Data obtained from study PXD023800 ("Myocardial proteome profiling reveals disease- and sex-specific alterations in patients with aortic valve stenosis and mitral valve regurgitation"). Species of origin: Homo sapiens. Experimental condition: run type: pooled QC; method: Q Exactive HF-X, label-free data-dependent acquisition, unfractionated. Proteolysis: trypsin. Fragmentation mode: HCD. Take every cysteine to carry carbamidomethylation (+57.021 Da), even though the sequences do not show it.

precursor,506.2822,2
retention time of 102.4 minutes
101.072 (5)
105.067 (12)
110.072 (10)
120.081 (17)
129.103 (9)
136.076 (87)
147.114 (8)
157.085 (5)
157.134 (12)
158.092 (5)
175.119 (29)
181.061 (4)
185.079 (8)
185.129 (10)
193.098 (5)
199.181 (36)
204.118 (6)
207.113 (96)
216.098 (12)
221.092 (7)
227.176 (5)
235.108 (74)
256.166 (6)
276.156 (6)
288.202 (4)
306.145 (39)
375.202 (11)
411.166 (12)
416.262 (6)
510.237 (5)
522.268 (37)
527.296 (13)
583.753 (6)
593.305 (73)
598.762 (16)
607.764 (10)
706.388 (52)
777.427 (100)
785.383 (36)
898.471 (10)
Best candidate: IIGYW(kyn)VEK (weak)
Annotation: 129.103 is y1-H2O, 136.076 is imm. Y, 147.114 is y1, 199.181 is a2, 227.176 is b2, 276.156 is y2, 411.166 is GYW(kyn) internal, 510.237 is GYW(kyn)V internal, 785.383 is y6, 898.471 is y7